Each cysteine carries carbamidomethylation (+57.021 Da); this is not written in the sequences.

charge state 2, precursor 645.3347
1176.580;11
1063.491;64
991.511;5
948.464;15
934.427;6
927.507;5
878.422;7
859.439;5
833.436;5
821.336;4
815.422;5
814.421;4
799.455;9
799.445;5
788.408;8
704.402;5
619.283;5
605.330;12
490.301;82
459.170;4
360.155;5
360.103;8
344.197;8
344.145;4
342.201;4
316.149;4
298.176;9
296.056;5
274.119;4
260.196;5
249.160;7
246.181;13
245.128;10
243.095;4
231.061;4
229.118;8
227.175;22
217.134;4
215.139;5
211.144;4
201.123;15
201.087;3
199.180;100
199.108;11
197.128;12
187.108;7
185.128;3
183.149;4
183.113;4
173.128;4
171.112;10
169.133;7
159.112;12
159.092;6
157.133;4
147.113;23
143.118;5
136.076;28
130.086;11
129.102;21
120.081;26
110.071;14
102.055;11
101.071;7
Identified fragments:
| m/z | ion |
|---|---|
| 147.11 | y1 |
| 246.18 | y2 |
| 490.30 | y4 |
| 605.33 | y5 |
| 704.40 | y6 |
| 833.44 | y7 |
| 948.46 | y8 |
| 1063.49 | y9 |
| 1176.58 | y10 |
| 227.18 | b2 |
| 342.20 | b3 |
| 129.10 | y1-H2O |
| 130.09 | y1-NH3 |
| 815.42 | y7-H2O |
| 199.18 | a2 |
| 201.12 | internal ID-CO |
| 217.13 | internal PF-CO |
| 229.12 | internal ID |
| 231.06 | internal DD |
| 245.13 | internal PF |
| 344.15 | internal IDD |
| 344.20 | internal PFV |
| 360.10 | internal DDE |
| 360.16 | internal DPF |
| 459.17 | internal DDEV |
| 102.06 | immonium E |
| 120.08 | immonium F |
Suggested sequence: IIDDEVDPFVK
Confidence: secure
Modifications: none
Formula: C59H92N12O20
Theoretical neutral mass: 1288.6551 Da
Error: -0.2 ppm
Intensity explained: 66%
Backbone bonds with an ion: 9 of 10
Source protein: Microtubule-associated protein 1A isoform X1 (map1aa, A0A8M1QUZ1)
Organism: Danio rerio
Neutral mass: 1288.655 Da
Residues the ladder does not order: P8-F9

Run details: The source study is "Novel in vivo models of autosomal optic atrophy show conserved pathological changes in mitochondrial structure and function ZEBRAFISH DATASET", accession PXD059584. The sample derives from Danio rerio. Sample details: material: larval heads. The digest was prepared with trypsin. Acquisition was done on Q Exactive. Fragment peaks have been charge-reduced to 1+ wherever their charge could be determined.